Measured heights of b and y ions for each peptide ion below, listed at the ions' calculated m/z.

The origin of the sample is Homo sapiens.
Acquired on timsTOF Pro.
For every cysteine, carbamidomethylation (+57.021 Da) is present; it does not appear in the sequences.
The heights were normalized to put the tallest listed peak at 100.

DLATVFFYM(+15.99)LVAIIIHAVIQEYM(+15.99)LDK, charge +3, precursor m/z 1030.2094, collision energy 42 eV
- 229.118 (100) = b2;
- 300.155 (53) = b3;
- 401.203 (53) = b4;
- 500.271 (46) = b5;
- 528.258 (9) = y8++;
- 647.340 (22) = b6;
- 794.408 (43) = b7;
- 886.984 (48) = y15++;
- 932.508 (27) = b16++;
- 993.061 (38) = y17++;
- 1066.578 (43) = y18++;
- 1148.110 (21) = y19++;
- 1221.644 (4) = y20++;
- 1295.178 (27) = y21++;
- 1475.756 (11) = y12

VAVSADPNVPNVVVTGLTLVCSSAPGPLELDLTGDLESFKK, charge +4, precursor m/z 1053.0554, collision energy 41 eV
- 428.250 (38) = b5;
- 509.308 (53) = y4;
- 512.769 (66) = y9++;
- 543.277 (100) = b6;
- 626.825 (46) = y11++;
- 751.435 (29) = y6;
- 754.373 (34) = b8;
- 853.441 (92) = b9;
- 866.462 (29) = y7;
- 923.483 (41) = y8;
- 929.993 (66) = y17++;
- 965.512 (66) = y18++;
- 1009.028 (13) = y19++;
- 1052.544 (66) = y20++;
- 1064.537 (30) = b11;
- 1132.559 (6) = y21++;
- 1182.094 (47) = y22++;
- 1238.636 (46) = y23++;
- 1262.674 (69) = b13;
- 1289.159 (51) = y24++;
- 1361.742 (40) = b14;
- 1424.736 (86) = y27++

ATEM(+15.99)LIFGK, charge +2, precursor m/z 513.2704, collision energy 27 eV
- 204.134 (100) = y2;
- 351.203 (25) = y3;
- 464.287 (32) = y4;
- 577.371 (8) = y5;
- 724.406 (19) = y6;
- 853.449 (39) = y7